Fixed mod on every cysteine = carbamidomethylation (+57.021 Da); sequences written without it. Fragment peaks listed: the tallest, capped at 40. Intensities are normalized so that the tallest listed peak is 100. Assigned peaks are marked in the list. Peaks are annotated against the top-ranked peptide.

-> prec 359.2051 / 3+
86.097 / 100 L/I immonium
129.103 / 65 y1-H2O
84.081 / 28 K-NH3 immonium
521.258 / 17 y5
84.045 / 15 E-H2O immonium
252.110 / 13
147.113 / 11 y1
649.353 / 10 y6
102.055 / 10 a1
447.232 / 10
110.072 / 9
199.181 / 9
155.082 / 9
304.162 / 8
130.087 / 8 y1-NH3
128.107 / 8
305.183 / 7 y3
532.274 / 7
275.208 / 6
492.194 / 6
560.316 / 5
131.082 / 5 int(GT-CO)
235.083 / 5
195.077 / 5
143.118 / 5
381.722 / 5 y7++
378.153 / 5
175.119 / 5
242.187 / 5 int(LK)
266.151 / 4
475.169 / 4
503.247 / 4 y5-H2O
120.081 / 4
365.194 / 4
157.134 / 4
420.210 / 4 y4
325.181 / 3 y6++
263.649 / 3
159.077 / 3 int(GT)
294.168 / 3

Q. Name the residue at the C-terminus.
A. K = lysine.

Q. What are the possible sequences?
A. EAILKTN[+0.9840]GTK
Confidence in the match: 99%

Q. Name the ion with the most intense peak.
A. Assignment for m/z 86.097: L/I immonium, i.e. the immonium ion of leucine or isoleucine.